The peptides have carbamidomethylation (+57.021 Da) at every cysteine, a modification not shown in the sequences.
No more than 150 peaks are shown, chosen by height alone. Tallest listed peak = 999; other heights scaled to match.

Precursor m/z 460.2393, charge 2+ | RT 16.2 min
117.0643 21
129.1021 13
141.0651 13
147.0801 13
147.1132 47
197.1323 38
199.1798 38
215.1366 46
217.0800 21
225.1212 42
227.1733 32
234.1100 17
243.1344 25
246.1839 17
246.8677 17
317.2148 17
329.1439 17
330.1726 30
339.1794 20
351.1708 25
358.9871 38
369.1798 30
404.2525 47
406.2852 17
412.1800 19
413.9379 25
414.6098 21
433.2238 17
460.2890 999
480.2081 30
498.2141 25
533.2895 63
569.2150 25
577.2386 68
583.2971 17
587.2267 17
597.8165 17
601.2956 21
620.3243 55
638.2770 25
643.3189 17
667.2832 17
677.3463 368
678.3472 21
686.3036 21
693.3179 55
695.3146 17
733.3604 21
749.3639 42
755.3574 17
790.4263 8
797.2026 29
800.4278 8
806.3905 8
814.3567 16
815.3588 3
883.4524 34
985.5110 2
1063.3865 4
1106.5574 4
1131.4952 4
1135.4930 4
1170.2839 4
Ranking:
1) ELGSESAVK (prob. 99%)
Modified residues: none
Calculated mass: 918.4658 Da
Explained intensity: 32%
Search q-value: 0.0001
Measured neutral mass: 918.464 Da
Residues whose order the peaks leave open: none
Peak annotations: y1+ 147.1132 | y2+ 246.1839 | y3+ 317.2148 | y4+ 404.2525 | y5+ 533.2895 | y6+ 620.3243 | y7+ 677.3463 | y7++ 339.1794 | y8+ 790.4263 | b2+ 243.1344 | y1-H2O+ 129.1021 | y7-H2O++ 330.1726 | b2-H2O+ 225.1212 | b4-H2O+ 369.1798 | b5-H2O+ 498.2141 | b8-H2O+ 755.3574 | a2+ 215.1366 | int(SE) 217.0800 | y7+ 13C 678.3472

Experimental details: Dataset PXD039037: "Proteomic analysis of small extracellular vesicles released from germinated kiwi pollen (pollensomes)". The sample material stems from Actinidia chinensis. Recorded for this sample: material: extracellular vesicles from pollen; treatment: germinated pollen; medium: germination medium (10% sucrose, boric acid, calcium nitrate). The digesting enzyme was trypsin. The instrument in this experiment was TripleTOF 6600.